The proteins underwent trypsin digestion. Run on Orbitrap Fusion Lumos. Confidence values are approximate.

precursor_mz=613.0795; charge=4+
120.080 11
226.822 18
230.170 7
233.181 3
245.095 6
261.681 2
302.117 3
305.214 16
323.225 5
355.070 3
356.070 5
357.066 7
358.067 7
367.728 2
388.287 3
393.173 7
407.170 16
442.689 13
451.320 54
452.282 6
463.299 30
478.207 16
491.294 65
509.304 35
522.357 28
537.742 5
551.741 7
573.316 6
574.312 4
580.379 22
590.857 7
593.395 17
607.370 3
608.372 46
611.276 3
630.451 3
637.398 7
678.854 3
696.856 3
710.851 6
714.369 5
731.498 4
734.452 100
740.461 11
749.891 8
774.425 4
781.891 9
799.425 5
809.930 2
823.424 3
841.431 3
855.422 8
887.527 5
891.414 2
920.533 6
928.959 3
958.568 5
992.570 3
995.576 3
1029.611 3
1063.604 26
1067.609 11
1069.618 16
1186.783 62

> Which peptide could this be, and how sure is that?
(tmtpro)-FGVPM(ox)GYGGPHAAFFAAK(tmtpro), 0.99

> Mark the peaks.
m/z 120.080: imm F
m/z 245.095: internal-PM(ox)
m/z 261.681: y2++
m/z 302.117: internal-PM(ox)G
m/z 305.214: intact tag
m/z 451.320: y1
m/z 452.282: b1
m/z 491.294: b2-H2O
m/z 509.304: b2
m/z 522.357: y2
m/z 580.379: a3
m/z 593.395: y3
m/z 608.372: b3
m/z 710.851: b11++
m/z 740.461: y4
m/z 781.891: b13++
m/z 799.425: y13++
m/z 855.422: b14++
m/z 887.527: y5
m/z 928.959: b15++
m/z 958.568: y6
m/z 1029.611: y7

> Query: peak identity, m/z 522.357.
At m/z 522.357 the ion is y2, which denotes the last 2 residues (AK), charge 1+.

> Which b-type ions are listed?
b1, b2, b3, b11, b13, b14 and b15.

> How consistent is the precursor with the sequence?
The error is -0.8 ppm relative to the theoretical m/z of 613.0800.

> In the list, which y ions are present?
y1, y2, y3, y4, y5, y6, y7 and y13.